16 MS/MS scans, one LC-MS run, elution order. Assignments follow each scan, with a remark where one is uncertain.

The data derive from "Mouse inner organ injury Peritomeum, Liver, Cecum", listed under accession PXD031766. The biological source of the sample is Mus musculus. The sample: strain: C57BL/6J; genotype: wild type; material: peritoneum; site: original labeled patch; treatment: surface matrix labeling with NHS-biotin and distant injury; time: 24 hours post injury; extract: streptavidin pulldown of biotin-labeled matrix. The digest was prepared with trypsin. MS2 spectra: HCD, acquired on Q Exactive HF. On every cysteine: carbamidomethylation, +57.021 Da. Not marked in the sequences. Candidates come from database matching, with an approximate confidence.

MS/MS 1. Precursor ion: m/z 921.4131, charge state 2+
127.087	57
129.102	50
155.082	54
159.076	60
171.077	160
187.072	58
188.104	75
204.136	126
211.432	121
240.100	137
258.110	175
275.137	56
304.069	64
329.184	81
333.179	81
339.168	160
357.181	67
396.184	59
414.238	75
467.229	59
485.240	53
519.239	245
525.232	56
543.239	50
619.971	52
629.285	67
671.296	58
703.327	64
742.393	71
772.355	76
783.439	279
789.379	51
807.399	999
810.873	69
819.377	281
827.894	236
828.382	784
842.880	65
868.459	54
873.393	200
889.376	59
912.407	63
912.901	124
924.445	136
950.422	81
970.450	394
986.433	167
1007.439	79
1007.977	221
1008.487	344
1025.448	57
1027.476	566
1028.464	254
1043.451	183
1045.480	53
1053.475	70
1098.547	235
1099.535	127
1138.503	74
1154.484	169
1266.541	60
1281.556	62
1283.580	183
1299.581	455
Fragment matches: 204.136 is y(2) +GK, 333.179 is y(3) +E, 519.239 is y(5) +GE, 703.327 is y(7) +PS, 873.393 is y(9) +P[Oxidation]G, 986.433 is y(10) +P[Oxidation], 1043.451 is y(11) +G, 1299.581 is y(14) +GAQ, 828.382 is y(18) 2+, 187.072 is b(2) +GE, 543.239 is b(6), 671.296 is b(8) +GA, 129.102 is y(1)-H2O, 1025.448 is y(11)-H2O, 1154.484 is y(12)-NH3, 1281.556 is y(14)-H2O, 819.377 is y(18)-H2O 2+, 525.232 is b(6)-H2O, 159.076 is a(2), 912.407 is p-H2O 2+, 912.901 is p-NH3 2+, 240.100 is P[Oxidation]GS-H2O internal, 258.110 is P[Oxidation]GS internal
Hits:
1) GEP[Oxidation]GSVGAQGP[Oxidation]P[Oxidation]GPSGEEGK	0.70

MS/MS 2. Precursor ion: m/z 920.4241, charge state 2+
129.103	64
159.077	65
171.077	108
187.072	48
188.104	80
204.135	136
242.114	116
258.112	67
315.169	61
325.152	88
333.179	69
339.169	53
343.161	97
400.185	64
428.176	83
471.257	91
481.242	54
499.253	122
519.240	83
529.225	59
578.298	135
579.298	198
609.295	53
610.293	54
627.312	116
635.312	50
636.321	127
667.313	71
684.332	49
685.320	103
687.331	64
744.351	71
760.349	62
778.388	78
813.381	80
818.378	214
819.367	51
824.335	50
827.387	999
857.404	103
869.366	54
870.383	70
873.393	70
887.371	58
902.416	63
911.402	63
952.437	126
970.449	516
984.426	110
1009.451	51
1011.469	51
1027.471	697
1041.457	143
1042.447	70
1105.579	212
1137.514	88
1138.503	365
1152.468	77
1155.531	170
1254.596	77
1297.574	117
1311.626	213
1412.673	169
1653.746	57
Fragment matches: 204.135 is y(2) +GK, 333.179 is y(3) +E, 519.240 is y(5) +GE, 687.331 is y(7) +PA, 744.351 is y(8) +G, 857.404 is y(9) +P[Oxidation], 970.449 is y(10) +P[Oxidation], 1027.471 is y(11) +G, 1155.531 is y(12) +Q, 1254.596 is y(13) +V, 1311.626 is y(14) +G, 1412.673 is y(15) +T, 1653.746 is y(18) +P[Oxidation]GA, 827.387 is y(18) 2+, 187.072 is b(2) +GE, 428.176 is b(5) +P[Oxidation]GA, 529.225 is b(6) +T, 685.320 is b(8) +GV, 813.381 is b(9) +Q, 870.383 is b(10) +G, 129.103 is y(1)-H2O, 315.169 is y(3)-H2O, 952.437 is y(10)-H2O, 1009.451 is y(11)-H2O, 1137.514 is y(12)-H2O, 1138.503 is y(12)-NH3, 818.378 is y(18)-H2O 2+, 667.313 is b(8)-H2O, 159.077 is a(2), 400.185 is a(5), 911.402 is p-H2O 2+, 171.077 is P[Oxidation]G internal, 242.114 is P[Oxidation]GA internal, 339.169 is P[Oxidation]GPA internal, 343.161 is P[Oxidation]GAT internal, 499.253 is P[Oxidation]GATGV internal
Hits:
1) GEP[Oxidation]GATGVQGP[Oxidation]P[Oxidation]GPAGEEGK	0.75

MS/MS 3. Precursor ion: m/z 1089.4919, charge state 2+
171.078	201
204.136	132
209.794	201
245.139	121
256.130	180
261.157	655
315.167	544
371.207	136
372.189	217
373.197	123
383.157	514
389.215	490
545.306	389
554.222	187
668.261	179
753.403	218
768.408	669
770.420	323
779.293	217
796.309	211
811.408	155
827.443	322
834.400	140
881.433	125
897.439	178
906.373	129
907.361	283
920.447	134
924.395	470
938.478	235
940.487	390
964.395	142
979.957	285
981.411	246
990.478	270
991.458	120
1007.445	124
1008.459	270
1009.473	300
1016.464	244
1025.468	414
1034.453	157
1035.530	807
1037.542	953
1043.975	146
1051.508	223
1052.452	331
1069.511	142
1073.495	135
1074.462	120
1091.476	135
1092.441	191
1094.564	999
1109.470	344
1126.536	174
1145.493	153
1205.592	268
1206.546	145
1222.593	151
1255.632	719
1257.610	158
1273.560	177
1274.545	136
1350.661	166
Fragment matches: 204.136 is y(2) +GK, 261.157 is y(3) +G, 389.215 is y(4) +Q, 545.306 is y(6) +GV, 1069.511 is y(11), 1126.536 is y(12) +G, 834.400 is y(18) 2+, 1025.468 is y(22) 2+, 796.309 is b(9), 924.395 is b(11) +GA, 1052.452 is b(12) +Q, 1109.470 is b(13) +G, 371.207 is y(4)-H2O, 372.189 is y(4)-NH3, 1016.464 is y(22)-H2O 2+, 779.293 is b(9)-NH3, 906.373 is b(11)-H2O, 907.361 is b(11)-NH3, 1092.441 is b(13)-NH3, 383.157 is P[Oxidation]GPD internal, 554.222 is P[Oxidation]GPDGN internal
Hits:
1) GAP[Oxidation]GPDGNNGAQGP[Oxidation]P[Oxidation]GP[Oxidation]QGVQGGK	0.35

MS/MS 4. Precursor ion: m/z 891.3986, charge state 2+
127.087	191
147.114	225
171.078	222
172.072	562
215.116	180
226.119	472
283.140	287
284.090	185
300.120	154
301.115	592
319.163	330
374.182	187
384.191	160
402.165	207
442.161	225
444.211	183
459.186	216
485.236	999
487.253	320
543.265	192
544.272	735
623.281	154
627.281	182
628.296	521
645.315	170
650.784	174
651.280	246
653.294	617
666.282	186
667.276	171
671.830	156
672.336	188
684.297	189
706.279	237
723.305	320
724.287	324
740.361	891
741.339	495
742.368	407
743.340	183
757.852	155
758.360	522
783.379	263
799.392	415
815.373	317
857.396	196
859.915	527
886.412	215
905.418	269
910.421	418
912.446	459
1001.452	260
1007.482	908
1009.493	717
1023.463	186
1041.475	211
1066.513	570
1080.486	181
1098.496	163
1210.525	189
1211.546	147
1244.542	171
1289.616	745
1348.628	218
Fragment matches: 147.114 is y(1) +K, 319.163 is y(3) +GD, 487.253 is y(5) +PA, 544.272 is y(6) +G, 645.315 is y(7) +T, 758.360 is y(8) +P[Oxidation], 1041.475 is y(11) +P[Oxidation]P[Oxidation]G, 1098.496 is y(12) +G, 741.339 is y(16) 2+, 172.072 is b(2) +NG, 301.115 is b(3) +E, 402.165 is b(4) +T, 459.186 is b(5) +G, 684.297 is b(7) +PQ, 628.296 is y(7)-NH3, 740.361 is y(8)-H2O, 910.421 is y(10)-H2O, 1023.463 is y(11)-H2O, 1080.486 is y(12)-H2O, 284.090 is b(3)-NH3, 442.161 is b(5)-NH3, 666.282 is b(7)-H2O, 667.276 is b(7)-NH3, 723.305 is b(8)-H2O, 724.287 is b(8)-NH3, 171.078 is GP[Oxidation] internal, 226.119 is PQ internal, 283.140 is GPQ internal, 384.191 is TGPQ internal
Hits:
1) NGETGPQGP[Oxidation]P[Oxidation]GP[Oxidation]TGPAGDK	0.75

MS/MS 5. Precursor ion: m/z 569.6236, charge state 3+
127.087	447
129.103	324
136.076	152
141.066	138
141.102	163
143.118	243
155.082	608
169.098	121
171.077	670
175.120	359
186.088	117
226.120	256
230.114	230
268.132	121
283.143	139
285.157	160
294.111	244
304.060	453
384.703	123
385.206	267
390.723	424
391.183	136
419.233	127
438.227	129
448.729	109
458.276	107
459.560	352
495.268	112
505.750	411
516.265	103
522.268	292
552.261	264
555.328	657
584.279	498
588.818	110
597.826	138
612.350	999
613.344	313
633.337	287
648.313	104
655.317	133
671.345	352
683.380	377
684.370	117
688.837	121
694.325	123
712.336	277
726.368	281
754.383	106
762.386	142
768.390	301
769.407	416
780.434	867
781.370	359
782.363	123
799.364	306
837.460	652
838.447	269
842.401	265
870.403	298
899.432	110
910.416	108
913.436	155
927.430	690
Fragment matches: 175.120 is y(1) +R, 458.276 is y(4) +P[Oxidation]GL, 555.328 is y(5) +P, 612.350 is y(6) +G, 683.380 is y(7) +A, 780.434 is y(8) +P, 390.723 is y(8) 2+, 837.460 is y(9) +G, 419.233 is y(9) 2+, 584.279 is b(6), 655.317 is b(7) +A, 712.336 is b(8) +G, 799.364 is b(9) +S, 870.403 is b(10) +A, 927.430 is b(11) +G, 694.325 is b(8)-H2O, 781.370 is b(9)-H2O, 391.183 is b(9)-H2O 2+, 910.416 is b(11)-NH3, 899.432 is a(11), 127.087 is PG-CO internal, 141.102 is PA-CO internal, 155.082 is PG internal, 169.098 is PA internal, 171.077 is P[Oxidation]G internal, 226.120 is AGP internal, 283.143 is GPAG internal
Hits:
1) RGSPGEAGSAGPAGPP[Oxidation]GLR	0.70

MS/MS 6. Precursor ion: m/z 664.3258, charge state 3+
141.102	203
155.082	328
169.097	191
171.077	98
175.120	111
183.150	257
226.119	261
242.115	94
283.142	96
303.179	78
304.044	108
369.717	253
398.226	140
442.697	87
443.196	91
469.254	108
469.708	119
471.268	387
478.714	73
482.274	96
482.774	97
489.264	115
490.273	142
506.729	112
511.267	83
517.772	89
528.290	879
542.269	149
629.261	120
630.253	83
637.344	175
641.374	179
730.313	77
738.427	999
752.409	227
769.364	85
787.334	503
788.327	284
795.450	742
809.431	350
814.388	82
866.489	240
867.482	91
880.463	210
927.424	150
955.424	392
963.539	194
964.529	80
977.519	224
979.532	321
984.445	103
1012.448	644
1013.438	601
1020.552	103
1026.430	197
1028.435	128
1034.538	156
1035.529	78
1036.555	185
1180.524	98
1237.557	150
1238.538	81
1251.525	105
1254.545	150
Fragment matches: 175.120 is y(1) +R, 303.179 is y(3) +GA, 471.268 is y(5) +PA, 528.290 is y(6) +G, 641.374 is y(7) +I, 738.427 is y(8) +P, 369.717 is y(8) 2+, 795.450 is y(9) +G, 398.226 is y(9) 2+, 866.489 is y(10) +A, 979.532 is y(11) +P[Oxidation], 490.273 is y(11) 2+, 1036.555 is y(12) +G, 443.196 is b(4), 629.261 is b(6) +GE, 730.313 is b(7) +T, 787.334 is b(8) +G, 442.697 is b(9) 2+ +P, 955.424 is b(10) +A, 1012.448 is b(11) +G, 506.729 is b(11) 2+, 511.267 is y(6)-NH3, 469.708 is b(10)-NH3 2+, 927.424 is a(10), 984.445 is a(11), 141.102 is PA-CO internal, 155.082 is GP internal, 169.097 is PA internal, 171.077 is GP[Oxidation] internal, 226.119 is GPA internal, 242.115 is AGP[Oxidation] internal, 283.142 is GPAG internal
Hits:
1) NGDRGETGPAGP[Oxidation]AGPIGPAGAR	0.75

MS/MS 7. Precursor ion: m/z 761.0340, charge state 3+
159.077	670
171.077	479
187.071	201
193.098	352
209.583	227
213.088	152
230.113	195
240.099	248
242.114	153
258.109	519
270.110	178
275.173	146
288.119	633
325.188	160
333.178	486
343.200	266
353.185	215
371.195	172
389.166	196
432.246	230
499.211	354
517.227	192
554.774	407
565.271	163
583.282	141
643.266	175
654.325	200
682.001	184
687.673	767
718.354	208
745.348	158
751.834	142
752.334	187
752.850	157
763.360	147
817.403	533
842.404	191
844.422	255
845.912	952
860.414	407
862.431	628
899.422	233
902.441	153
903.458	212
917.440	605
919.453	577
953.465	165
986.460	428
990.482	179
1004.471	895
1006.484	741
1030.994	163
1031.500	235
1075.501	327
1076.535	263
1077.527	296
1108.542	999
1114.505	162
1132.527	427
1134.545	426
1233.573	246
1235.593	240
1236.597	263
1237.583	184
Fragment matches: 275.173 is y(3) +AGK, 1108.542 is y(12), 554.774 is y(12) 2+, 1236.597 is y(14) +GA, 654.325 is y(15) 2+ +A, 718.354 is y(17) 2+ +GA, 817.403 is y(19) 2+ +PT, 845.912 is y(20) 2+ +G, 902.441 is y(21) 2+ +I, 1030.994 is y(24) 2+ +P[Oxidation]GS, 687.673 is y(24) 3+, 745.348 is b(8), 371.195 is y(4)-NH3, 193.098 is a(2), 230.113 is TGA internal, 240.099 is P[Oxidation]GS-H2O internal, 242.114 is GAP[Oxidation] internal, 258.109 is P[Oxidation]GS internal, 1031.500 is y(24) 2+ isotope
Hits:
1) GYP[Oxidation]GSIGPTGAAGAP[Oxidation]GP[Oxidation]HGSVGP[Oxidation]AGK	0.25
2) GYP[Oxidation]GSIGPTGAAGAP[Oxidation]GPH[Oxidation]GSVGP[Oxidation]AGK	0.05
Too few site-determining ions to place the modification firmly.

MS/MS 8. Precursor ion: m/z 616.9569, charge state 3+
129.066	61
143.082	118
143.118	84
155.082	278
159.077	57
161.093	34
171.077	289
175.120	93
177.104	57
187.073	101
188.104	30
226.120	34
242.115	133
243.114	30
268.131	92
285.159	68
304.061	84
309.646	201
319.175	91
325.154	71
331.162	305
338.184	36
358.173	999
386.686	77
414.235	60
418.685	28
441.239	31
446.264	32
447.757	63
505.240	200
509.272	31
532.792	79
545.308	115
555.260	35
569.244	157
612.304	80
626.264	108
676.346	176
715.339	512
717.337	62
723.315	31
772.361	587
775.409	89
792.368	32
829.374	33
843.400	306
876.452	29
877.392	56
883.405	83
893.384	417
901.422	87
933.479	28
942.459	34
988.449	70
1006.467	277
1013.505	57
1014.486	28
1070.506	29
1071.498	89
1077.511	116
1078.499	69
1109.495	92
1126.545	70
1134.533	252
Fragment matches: 175.120 is y(1) +R, 319.175 is y(3) +SG, 505.240 is y(5) +GE, 309.646 is y(6) 2+ +P[Oxidation], 715.339 is y(7) +P, 358.173 is y(7) 2+, 772.361 is y(8) +G, 386.686 is y(8) 2+, 843.400 is y(9) +A, 1013.505 is y(11) +GL, 1126.545 is y(12) +P[Oxidation], 612.304 is y(13) 2+ +P, 155.082 is b(2) +GP, 268.131 is b(3) +P[Oxidation], 325.154 is b(4) +G, 569.244 is b(6) +PM[Oxidation], 626.264 is b(7) +G, 723.315 is b(8) +P, 893.384 is b(10) +P[Oxidation]G, 1006.467 is b(11) +L, 1077.511 is b(12) +A, 1134.533 is b(13) +G, 555.260 is y(12)-NH3 2+, 988.449 is b(11)-H2O, 129.066 is AG internal, 143.082 is P[Oxidation]G-CO internal, 159.077 is GE-CO internal, 171.077 is P[Oxidation]G internal, 187.073 is GE internal, 226.120 is AGP internal, 509.272 is PP[Oxidation]GLAG internal
Hits:
1) GPP[Oxidation]GPM[Oxidation]GPP[Oxidation]GLAGPP[Oxidation]GESGR	0.40
2) GPP[Oxidation]GP[Oxidation]MGPP[Oxidation]GLAGPP[Oxidation]GESGR	0.30
Too few site-determining ions to place the modification firmly.

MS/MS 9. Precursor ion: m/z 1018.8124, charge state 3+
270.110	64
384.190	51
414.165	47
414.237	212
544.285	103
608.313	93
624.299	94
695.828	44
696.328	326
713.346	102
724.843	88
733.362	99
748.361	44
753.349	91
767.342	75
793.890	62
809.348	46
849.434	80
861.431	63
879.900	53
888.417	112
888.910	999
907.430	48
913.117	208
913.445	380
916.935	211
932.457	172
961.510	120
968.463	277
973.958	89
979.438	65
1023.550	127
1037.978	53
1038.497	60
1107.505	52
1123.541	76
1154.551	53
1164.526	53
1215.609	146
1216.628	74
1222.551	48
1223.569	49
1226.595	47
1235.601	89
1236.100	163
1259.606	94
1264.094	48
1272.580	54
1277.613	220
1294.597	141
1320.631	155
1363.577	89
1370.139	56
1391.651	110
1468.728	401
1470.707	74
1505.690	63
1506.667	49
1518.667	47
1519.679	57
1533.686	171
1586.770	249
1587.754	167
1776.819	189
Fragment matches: 414.237 is y(4), 713.346 is y(7) +P[Oxidation]GE, 733.362 is y(15) 2+, 1038.497 is y(22) 2+, 1123.541 is y(24) 2+ +GL, 1236.100 is y(26) 2+ +PQ, 932.457 is y(30) 3+, 414.165 is b(5), 809.348 is b(9), 979.438 is b(11) +GL, 1107.505 is b(12) +Q, 1164.526 is b(13) +G, 1277.613 is b(14) +I, 696.328 is y(7)-NH3, 1294.597 is y(13)-NH3, 1391.651 is y(14)-NH3, 695.828 is y(14)-H2O 2+, 724.843 is y(15)-NH3 2+, 1505.690 is y(16)-NH3, 753.349 is y(16)-NH3 2+, 1259.606 is b(14)-H2O
Hits:
1) GDSGPP[Oxidation]GPQGLQGIPGTGGPP[Oxidation]GENGKP[Oxidation]GEP[Oxidation]GPK	0.25
2) GDSGPP[Oxidation]GPQGLQGIP[Oxidation]GTGGPPGENGKP[Oxidation]GEP[Oxidation]GPK	0.10
Too few site-determining ions to place the modification firmly.

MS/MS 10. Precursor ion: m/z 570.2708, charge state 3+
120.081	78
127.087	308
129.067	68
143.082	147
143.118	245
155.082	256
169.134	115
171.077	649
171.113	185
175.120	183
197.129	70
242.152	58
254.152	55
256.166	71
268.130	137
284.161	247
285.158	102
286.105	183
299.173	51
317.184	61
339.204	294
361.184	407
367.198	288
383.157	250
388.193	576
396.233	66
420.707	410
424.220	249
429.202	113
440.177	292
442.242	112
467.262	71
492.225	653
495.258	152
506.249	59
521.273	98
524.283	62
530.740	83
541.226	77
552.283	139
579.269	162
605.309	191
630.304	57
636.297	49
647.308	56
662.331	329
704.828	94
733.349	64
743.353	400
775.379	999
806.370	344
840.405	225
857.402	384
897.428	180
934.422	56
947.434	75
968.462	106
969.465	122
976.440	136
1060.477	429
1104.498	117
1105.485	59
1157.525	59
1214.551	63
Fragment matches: 175.120 is y(1) +R, 361.184 is y(3) +GE, 492.225 is y(4) +M, 605.309 is y(5) +L, 662.331 is y(6) +G, 775.379 is y(7) +P[Oxidation], 388.193 is y(7) 2+, 947.434 is y(9) +GD, 1060.477 is y(10) +P[Oxidation], 530.740 is y(10) 2+, 1157.525 is y(11) +P, 579.269 is y(11) 2+, 1214.551 is y(12) +G, 129.067 is b(2) +GA, 495.258 is b(6), 552.283 is b(7) +G, 934.422 is b(11), 1104.498 is b(13) +P[Oxidation]G, 467.262 is a(6), 524.283 is a(7), 254.152 is GPV internal, 268.130 is P[Oxidation]GP internal, 284.161 is P[Oxidation]GL internal, 286.105 is P[Oxidation]GD internal, 367.198 is P[Oxidation]GPV internal, 383.157 is PP[Oxidation]GD internal, 424.220 is P[Oxidation]GPVG internal, 521.273 is P[Oxidation]GPVGP internal
Hits:
1) GAP[Oxidation]GPVGPP[Oxidation]GDP[Oxidation]GLMGER	0.65

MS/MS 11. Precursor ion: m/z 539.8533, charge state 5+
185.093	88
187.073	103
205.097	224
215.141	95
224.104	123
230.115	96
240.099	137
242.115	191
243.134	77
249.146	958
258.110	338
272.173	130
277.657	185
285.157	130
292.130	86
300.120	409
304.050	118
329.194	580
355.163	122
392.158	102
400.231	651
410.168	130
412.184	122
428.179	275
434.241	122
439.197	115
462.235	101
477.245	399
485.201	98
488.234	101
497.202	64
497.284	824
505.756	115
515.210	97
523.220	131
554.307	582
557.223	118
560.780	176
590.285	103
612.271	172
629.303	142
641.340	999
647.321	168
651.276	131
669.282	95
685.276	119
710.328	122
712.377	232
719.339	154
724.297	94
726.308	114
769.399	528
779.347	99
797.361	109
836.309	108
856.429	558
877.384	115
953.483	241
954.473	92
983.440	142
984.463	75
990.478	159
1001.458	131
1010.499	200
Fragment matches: 272.173 is y(2) +PR, 329.194 is y(3) +G, 400.231 is y(4) +A, 497.284 is y(5) +P, 249.146 is y(5) 2+, 554.307 is y(6) +G, 277.657 is y(6) 2+, 641.340 is y(7) +S, 712.377 is y(8) +A, 769.399 is y(9) +G, 856.429 is y(10) +S, 953.483 is y(11) +P, 477.245 is y(11) 2+, 1010.499 is y(12) +G, 505.756 is y(12) 2+, 719.339 is y(16) 2+, 205.097 is b(2) +GF, 292.130 is b(3) +S, 462.235 is b(5) +GL, 647.321 is b(7) +QG, 560.780 is y(13)-H2O 2+, 629.303 is b(7)-H2O, 434.241 is a(5), 185.093 is PS internal, 187.073 is GE internal, 224.104 is GPS-H2O internal, 230.115 is EQ-CO internal, 240.099 is EQ-H2O internal, 242.115 is GPS internal, 258.110 is EQ internal, 300.120 is P[Oxidation]GE internal, 355.163 is PP[Oxidation]GS internal, 412.184 is EQGP internal, 428.179 is P[Oxidation]GEQ internal, 485.201 is P[Oxidation]GEQG internal, 515.210 is P[Oxidation]GSP[Oxidation]GS internal, 557.223 is P[Oxidation]GSP[Oxidation]GE internal
Hits:
1) GFSGLQGPP[Oxidation]GSP[Oxidation]GSP[Oxidation]GEQGPSGASGPAGPR	0.70

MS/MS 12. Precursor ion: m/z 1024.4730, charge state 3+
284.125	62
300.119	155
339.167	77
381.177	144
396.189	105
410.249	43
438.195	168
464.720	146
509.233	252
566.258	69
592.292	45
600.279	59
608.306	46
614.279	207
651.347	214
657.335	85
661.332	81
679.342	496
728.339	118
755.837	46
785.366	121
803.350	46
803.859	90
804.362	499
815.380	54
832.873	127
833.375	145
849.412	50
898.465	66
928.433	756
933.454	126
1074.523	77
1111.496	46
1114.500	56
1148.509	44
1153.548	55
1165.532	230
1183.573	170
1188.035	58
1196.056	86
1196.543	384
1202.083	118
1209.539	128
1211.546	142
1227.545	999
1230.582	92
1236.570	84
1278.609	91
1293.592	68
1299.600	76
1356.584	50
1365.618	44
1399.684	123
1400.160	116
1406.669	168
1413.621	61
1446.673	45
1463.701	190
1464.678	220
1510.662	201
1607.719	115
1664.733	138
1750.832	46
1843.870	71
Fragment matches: no assignments
Hits: unknown

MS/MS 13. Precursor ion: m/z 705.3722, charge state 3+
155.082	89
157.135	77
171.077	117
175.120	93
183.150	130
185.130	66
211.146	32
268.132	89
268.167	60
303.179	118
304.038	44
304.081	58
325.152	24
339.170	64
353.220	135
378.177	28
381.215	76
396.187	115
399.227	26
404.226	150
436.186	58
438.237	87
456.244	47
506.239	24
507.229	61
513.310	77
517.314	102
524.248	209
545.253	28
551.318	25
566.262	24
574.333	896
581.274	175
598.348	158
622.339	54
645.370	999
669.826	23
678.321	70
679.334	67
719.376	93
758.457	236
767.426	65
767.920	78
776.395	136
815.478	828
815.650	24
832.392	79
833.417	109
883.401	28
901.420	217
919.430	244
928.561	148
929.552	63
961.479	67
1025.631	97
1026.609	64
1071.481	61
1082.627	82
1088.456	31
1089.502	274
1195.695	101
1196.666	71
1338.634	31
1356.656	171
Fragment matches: 175.120 is y(1) +R, 303.179 is y(3) +GA, 404.226 is y(4) +T, 517.314 is y(5) +L, 574.333 is y(6) +G, 645.370 is y(7) +A, 758.457 is y(8) +I, 815.478 is y(9) +G, 928.561 is y(10) +L, 513.310 is y(11) 2+ +P, 1082.627 is y(12) +G, 1195.695 is y(13) +P[Oxidation], 598.348 is y(13) 2+, 767.426 is y(17) 2+, 155.082 is b(2) +GP, 268.132 is b(3) +P[Oxidation], 325.152 is b(4) +G, 396.187 is b(5) +A, 524.248 is b(6) +Q, 581.274 is b(7) +G, 678.321 is b(8) +P, 832.392 is b(10) +PG, 919.430 is b(11) +S, 1089.502 is b(13) +P[Oxidation]G, 1356.656 is b(16) +PLG, 378.177 is b(5)-H2O, 506.239 is b(6)-H2O, 901.420 is b(11)-H2O, 1071.481 is b(13)-H2O, 1338.634 is b(16)-H2O, 157.135 is IA-CO internal, 171.077 is P[Oxidation]G internal, 183.150 is PL-CO internal, 185.130 is IA internal, 211.146 is PL internal, 268.167 is GPL internal, 339.170 is PP[Oxidation]GA internal, 381.215 is P[Oxidation]GPL internal, 438.237 is P[Oxidation]GPLG internal, 551.318 is P[Oxidation]GPLGI internal
Hits:
1) GPP[Oxidation]GAQGPPGSP[Oxidation]GPLGIAGLTGAR	0.70
2) GP[Oxidation]PGAQGPPGSP[Oxidation]GPLGIAGLTGAR	0.05
Too few site-determining ions to place the modification firmly.

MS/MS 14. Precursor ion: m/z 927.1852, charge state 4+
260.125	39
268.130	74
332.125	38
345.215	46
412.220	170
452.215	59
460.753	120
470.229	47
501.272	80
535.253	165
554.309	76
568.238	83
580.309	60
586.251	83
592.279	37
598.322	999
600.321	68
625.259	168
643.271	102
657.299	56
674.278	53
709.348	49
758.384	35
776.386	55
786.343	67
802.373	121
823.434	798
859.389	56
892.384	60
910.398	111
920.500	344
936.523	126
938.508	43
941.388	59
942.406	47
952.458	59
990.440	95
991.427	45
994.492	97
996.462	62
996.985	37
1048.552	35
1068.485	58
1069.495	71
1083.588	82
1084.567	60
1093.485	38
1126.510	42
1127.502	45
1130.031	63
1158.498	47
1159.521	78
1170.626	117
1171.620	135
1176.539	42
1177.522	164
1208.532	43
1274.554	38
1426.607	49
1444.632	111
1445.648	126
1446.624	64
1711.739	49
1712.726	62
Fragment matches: 501.272 is y(4), 598.322 is y(5) +P, 823.434 is y(7) +PQ, 412.220 is y(7) 2+, 936.523 is y(8) +L, 1083.588 is y(9) +F, 1170.626 is y(10) +S, 586.251 is b(7), 643.271 is b(8) +G, 580.309 is y(5)-H2O, 709.348 is y(6)-NH3, 568.238 is b(7)-H2O, 625.259 is b(8)-H2O, 1446.624 is b(17)-H2O, 268.130 is P[Oxidation]GP internal, 452.215 is PPQE internal, 535.253 is P[Oxidation]P[Oxidation]GPPG internal, 1171.620 is y(10) isotope
Hits:
1) TGDSGPAGTP[Oxidation]GPP[Oxidation]GP[Oxidation]P[Oxidation]GPPGPPSGGYDFSFLPQPPQEK	0.15
2) TGDSGPAGTP[Oxidation]GP[Oxidation]P[Oxidation]GPP[Oxidation]GPPGPPSGGYDFSFLPQPPQEK	0.15
Too few site-determining ions to place the modification firmly.

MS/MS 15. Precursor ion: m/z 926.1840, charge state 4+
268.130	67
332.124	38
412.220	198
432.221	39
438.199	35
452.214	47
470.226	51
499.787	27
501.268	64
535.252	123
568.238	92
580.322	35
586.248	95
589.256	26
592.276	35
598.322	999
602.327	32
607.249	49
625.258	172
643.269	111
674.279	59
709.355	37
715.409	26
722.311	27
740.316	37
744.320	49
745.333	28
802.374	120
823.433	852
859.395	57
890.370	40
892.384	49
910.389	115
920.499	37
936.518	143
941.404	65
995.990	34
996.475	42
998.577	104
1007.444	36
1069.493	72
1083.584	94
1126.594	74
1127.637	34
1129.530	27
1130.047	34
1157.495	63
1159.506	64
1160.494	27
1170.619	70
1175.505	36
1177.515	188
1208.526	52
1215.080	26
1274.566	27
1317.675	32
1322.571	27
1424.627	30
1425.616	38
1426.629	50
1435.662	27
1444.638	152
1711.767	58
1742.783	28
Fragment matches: 501.268 is y(4), 598.322 is y(5) +P, 823.433 is y(7) +PQ, 412.220 is y(7) 2+, 936.518 is y(8) +L, 1083.584 is y(9) +F, 1170.619 is y(10) +S, 1317.675 is y(11) +F, 995.990 is y(18) 2+, 586.248 is b(7), 643.269 is b(8) +G, 740.316 is b(9) +P, 910.389 is b(11) +P[Oxidation]G, 1007.444 is b(12) +P, 1177.515 is b(14) +P[Oxidation]G, 1274.566 is b(15) +P, 1444.638 is b(17) +P[Oxidation]G, 1711.767 is b(20) +PP[Oxidation]G, 709.355 is y(6)-NH3, 568.238 is b(7)-H2O, 625.258 is b(8)-H2O, 722.311 is b(9)-H2O, 892.384 is b(11)-H2O, 1159.506 is b(14)-H2O, 1426.629 is b(17)-H2O, 268.130 is GPP[Oxidation] internal, 438.199 is P[Oxidation]GPP[Oxidation]G internal, 452.214 is PPQE internal, 535.252 is PP[Oxidation]GPP[Oxidation]G internal
Hits:
1) TGDSGPAGPP[Oxidation]GPP[Oxidation]GPP[Oxidation]GPP[Oxidation]GPPSGGYDFSFLPQPPQEK	0.35

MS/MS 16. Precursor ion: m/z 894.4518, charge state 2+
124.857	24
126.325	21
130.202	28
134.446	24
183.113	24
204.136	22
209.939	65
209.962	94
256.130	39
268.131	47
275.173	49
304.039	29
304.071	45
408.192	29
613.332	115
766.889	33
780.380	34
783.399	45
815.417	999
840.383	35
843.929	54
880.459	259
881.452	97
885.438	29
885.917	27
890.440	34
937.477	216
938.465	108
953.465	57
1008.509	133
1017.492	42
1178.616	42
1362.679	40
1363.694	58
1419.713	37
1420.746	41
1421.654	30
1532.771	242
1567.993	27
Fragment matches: 204.136 is y(2) +GK, 275.173 is y(3) +A, 613.332 is y(7), 783.399 is y(9) +P[Oxidation]G, 880.459 is y(10) +P, 937.477 is y(11) +G, 1008.509 is y(12) +A, 1178.616 is y(14) +GI, 1419.713 is y(17) +GPS, 1532.771 is y(18) +P[Oxidation], 766.889 is y(18) 2+, 815.417 is y(19) 2+ +P, 843.929 is y(20) 2+ +G, 256.130 is b(3) +TGP, 780.380 is b(9), 408.192 is b(5)-H2O, 890.440 is b(11)-H2O, 885.438 is p-H2O 2+, 268.131 is GPP[Oxidation] internal
Hits:
1) TGPP[Oxidation]GPSGIAGPP[Oxidation]GPP[Oxidation]GAAGK	0.70